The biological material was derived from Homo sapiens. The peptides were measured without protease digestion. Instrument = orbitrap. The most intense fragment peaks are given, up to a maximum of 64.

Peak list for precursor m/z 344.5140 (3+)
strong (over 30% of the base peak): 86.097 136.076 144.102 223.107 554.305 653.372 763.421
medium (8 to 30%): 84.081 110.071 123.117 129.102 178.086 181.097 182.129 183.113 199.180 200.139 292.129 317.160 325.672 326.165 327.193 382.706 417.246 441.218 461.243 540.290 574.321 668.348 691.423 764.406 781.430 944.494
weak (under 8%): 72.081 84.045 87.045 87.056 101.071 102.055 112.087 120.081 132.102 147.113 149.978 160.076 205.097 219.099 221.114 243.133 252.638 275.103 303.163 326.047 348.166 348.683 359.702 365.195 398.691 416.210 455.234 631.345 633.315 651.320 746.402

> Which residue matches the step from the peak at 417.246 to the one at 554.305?
The difference is 137.059, which corresponds to histidine (H), residue mass 137.059.

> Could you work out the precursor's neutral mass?
The neutral mass is 1030.520 Da, from (m/z − 1.00728) × 3.

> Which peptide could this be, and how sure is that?
SYQVHREI
Assignment confidence: confident, 99%
Runners-up: -

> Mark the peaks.
554.305 = y4, 136.076 = Imm-Y, 86.097 = Imm-L/I, 763.421 = y6-H2O, 223.107 = a2, 653.372 = y5, 417.246 = y3, 292.129 = internal YQ, 382.706 = y6-NH3++, 110.071 = Imm-H, 944.494 = y7, 781.430 = y6, 327.193 = y5++, 764.406 = y6-NH3, 101.071 = Imm-Q, 84.045 = Imm-E-H2O, 365.195 = internal QVH, 72.081 = Imm-V, 102.055 = Imm-E, 243.133 = y2-H2O, 132.102 = y1, 112.087 = Imm-R-NH3

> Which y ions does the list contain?
y1, y3, y4, y5, y6 and y7.

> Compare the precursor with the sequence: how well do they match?
With a calculated m/z of 344.5138, the error comes to +0.6 ppm.

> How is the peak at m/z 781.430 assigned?
Assignment for m/z 781.430: y6, i.e. the last 6 residues (QVHREI), charge 1+.

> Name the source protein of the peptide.
Catenin delta-1 (CTNND1, O60716), residues 587 to 594.